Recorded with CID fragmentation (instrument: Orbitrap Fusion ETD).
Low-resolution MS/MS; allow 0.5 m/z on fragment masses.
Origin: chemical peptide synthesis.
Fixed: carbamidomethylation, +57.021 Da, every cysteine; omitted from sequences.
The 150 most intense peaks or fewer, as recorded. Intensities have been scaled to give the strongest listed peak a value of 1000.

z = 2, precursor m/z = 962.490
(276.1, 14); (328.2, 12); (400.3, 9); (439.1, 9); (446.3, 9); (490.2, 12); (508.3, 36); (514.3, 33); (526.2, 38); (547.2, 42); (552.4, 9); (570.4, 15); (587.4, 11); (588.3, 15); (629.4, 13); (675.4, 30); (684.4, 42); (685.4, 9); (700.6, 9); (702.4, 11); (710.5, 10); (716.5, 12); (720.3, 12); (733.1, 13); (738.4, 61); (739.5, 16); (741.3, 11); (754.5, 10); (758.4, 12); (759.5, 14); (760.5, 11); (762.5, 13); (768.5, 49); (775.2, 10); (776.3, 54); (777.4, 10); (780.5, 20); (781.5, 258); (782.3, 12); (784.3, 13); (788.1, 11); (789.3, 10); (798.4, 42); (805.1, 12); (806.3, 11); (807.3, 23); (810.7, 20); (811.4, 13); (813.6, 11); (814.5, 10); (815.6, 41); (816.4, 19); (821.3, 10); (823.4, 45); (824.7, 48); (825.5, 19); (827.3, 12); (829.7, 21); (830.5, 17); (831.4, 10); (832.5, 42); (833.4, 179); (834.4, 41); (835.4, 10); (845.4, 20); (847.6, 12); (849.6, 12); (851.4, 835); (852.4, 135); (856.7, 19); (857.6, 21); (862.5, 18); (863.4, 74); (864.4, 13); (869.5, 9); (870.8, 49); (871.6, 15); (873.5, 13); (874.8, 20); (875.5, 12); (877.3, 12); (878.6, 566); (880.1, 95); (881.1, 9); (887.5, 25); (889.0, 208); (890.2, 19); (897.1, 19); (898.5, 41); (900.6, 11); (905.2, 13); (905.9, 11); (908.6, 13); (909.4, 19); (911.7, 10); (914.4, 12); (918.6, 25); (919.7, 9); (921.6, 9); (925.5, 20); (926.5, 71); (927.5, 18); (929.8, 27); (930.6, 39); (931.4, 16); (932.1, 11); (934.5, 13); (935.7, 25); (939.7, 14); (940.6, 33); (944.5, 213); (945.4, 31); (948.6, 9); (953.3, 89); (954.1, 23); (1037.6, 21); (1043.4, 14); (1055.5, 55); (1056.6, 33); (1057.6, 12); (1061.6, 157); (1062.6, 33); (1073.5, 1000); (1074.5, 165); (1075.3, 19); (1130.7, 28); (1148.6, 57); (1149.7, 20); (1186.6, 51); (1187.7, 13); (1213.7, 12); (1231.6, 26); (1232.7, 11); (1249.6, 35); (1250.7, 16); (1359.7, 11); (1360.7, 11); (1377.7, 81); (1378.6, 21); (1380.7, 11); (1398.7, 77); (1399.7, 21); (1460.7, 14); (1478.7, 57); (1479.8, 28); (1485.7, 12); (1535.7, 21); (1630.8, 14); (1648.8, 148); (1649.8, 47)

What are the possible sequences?
ISHTSPDIPLSTQTGIQE (prob. 99%)

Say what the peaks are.
508.3 [b5-H2O], 526.2 [b5], 547.2 [y5], 675.4 [y6], 738.4 [b7], 739.5 [b7 iso1], 776.3 [y7], 777.4 [y7 iso1], 823.4 [a8], 833.4 [b8-H2O], 851.4 [b8], 852.4 [b8 iso1], 863.4 [y8], 864.4 [y8 iso1], 880.1 [b17-H2O++], 889.0 [b17++], 930.6 [b9-H2O], 931.4 [b9-H2O iso1], 953.3 [prec-H2O++], 1055.5 [y10-H2O], 1061.6 [b10], 1062.6 [b10 iso1], 1073.5 [y10], 1074.5 [y10 iso1], 1130.7 [b11-H2O], 1148.6 [b11], 1149.7 [b11 iso1], 1186.6 [y11], 1187.7 [y11 iso1], 1231.6 [b12-H2O], 1232.7 [b12-H2O iso1], 1249.6 [b12], 1250.7 [b12 iso1], 1377.7 [b13], 1378.6 [b13 iso1], 1398.7 [y13], 1399.7 [y13 iso1], 1478.7 [b14], 1479.8 [b14 iso1], 1535.7 [b15], 1648.8 [b16], 1649.8 [b16 iso1]

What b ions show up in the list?
b5, b7, b8, b10, b11, b12, b13, b14, b15, b16 and b17.

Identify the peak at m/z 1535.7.
That's b15 at m/z 1535.7, in other words the first 15 residues (ISHTSPDIPLSTQTG), charge 1+.